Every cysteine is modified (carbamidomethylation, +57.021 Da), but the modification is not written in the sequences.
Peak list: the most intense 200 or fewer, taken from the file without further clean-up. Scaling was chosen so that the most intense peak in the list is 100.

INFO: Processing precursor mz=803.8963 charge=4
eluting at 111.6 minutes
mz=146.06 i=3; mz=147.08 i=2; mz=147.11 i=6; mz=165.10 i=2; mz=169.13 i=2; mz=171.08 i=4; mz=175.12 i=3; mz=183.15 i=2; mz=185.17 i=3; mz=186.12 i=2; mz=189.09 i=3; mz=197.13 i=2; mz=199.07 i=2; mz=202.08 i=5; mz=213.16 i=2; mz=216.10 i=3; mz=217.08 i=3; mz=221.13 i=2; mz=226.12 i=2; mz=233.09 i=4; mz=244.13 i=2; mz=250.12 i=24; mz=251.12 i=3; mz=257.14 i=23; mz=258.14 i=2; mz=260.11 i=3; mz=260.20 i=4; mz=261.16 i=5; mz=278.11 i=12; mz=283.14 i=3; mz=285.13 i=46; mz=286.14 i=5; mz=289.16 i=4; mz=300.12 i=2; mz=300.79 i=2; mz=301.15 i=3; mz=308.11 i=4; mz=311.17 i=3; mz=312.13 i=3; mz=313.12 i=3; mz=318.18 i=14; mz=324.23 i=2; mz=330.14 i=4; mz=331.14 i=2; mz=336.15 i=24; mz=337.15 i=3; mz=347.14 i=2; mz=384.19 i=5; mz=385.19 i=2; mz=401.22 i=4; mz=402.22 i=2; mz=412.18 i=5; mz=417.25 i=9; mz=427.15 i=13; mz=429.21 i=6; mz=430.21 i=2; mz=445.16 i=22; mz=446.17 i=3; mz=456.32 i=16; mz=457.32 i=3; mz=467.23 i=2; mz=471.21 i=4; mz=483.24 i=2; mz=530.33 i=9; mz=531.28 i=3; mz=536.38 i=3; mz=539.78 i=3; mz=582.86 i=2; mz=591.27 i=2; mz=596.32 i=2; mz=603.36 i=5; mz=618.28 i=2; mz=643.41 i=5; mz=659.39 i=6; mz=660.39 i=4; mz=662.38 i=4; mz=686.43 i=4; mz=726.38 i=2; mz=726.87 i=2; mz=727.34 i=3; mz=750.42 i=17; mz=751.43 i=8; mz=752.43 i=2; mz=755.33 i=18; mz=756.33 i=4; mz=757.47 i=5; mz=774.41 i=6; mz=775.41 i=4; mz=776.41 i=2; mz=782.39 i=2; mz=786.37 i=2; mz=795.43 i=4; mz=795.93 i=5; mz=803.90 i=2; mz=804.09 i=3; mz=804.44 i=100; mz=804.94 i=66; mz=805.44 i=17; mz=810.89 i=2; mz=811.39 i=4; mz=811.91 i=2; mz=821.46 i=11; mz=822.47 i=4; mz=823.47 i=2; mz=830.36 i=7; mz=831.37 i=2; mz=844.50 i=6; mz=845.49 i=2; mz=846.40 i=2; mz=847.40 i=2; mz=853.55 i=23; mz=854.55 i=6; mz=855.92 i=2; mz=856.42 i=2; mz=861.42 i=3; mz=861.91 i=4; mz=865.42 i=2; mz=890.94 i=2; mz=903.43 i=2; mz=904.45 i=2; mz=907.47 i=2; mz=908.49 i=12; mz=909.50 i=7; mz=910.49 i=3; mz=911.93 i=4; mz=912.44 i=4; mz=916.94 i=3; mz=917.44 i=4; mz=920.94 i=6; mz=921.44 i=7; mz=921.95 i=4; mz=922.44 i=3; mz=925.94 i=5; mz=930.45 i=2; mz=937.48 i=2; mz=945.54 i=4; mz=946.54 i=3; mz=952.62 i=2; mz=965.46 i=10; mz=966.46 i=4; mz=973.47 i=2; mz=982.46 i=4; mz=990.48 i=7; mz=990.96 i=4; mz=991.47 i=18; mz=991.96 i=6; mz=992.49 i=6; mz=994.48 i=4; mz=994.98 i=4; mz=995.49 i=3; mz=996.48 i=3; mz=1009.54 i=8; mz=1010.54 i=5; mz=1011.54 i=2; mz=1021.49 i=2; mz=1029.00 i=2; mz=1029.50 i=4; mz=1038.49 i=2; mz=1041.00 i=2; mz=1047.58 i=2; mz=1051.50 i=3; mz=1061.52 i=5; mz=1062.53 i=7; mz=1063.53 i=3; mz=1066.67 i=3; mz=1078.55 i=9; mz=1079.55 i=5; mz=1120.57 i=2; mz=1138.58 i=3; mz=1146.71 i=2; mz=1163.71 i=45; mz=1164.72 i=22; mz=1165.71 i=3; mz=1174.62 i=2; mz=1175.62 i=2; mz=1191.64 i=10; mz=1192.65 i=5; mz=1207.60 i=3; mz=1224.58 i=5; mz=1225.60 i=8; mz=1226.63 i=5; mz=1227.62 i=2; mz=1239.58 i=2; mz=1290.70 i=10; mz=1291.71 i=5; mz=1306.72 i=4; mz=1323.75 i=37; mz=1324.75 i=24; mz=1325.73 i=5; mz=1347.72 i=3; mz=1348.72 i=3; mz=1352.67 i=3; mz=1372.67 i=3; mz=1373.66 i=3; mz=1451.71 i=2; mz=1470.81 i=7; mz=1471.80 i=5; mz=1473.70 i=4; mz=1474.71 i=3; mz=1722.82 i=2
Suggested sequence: NYSEGLTVHTHIVSTSNFSETSAFM(+15.99)PVLK (prob. 0.90)
Modified residues: oxidation on M25
Molecular formula: C142H218N36O47S
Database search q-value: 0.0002
Species: Rattus norvegicus
Observed mass: 3211.556 Da
Order not fixed by the main ion series: N1-Y2, S3-H11, S14-N17, P26-V27
Annotation: 147.11 is y1 | 250.12 is a2 | 251.12 is a2+i | 260.11 is b2-H2O | 260.20 is y2 | 278.11 is b2 | 347.14 is b3-H2O | 456.32 is y4 | 457.32 is y4+i | 603.36 is y5 | 726.38 is b13²⁺ | 750.42 is y6 | 751.43 is y6+i | 752.43 is y6+2i | 803.90 is precursor⁴⁺ | 811.91 is b15-NH3²⁺ | 821.46 is y7 | 822.47 is y7+i | 823.47 is y7+2i | 844.50 is y8-CH4SO | 845.49 is y8-CH4SO+i | 846.40 is b8-H2O | 847.40 is b8-H2O+i | 908.49 is y8 | 909.50 is y8+i | 911.93 is b17-H2O²⁺ | 912.44 is b17-H2O²⁺+i | 920.94 is b17²⁺ | 921.44 is b17²⁺+i | 921.95 is b17²⁺+2i | 922.44 is b17²⁺+3i | 945.54 is y9-CH4SO | 946.54 is y9-CH4SO+i | 994.48 is b18²⁺ | 994.98 is b18²⁺+i | 995.49 is b18²⁺+2i | 1009.54 is y9 | 1010.54 is y9+i | 1011.54 is y9+2i | 1029.00 is b19-H2O²⁺ | 1029.50 is b19-NH3²⁺ | 1120.57 is y10-H2O | 1138.58 is y10 | 1207.60 is y11-H2O | 1225.60 is y11 | 1239.58 is b11 | 1352.67 is b12 | 1372.67 is y12 | 1451.71 is b13

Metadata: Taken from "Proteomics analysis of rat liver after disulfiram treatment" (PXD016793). The biological source of the sample is Rattus norvegicus. Conditions of this sample: strain: Sprague-Dawley; material: liver; treatment: none (standard diet alone); dose: 0 mg/kg body weight; medium: standard diet; time: 12 weeks. Digestion protease: trypsin. Spectra were recorded on Q Exactive using HCD fragmentation.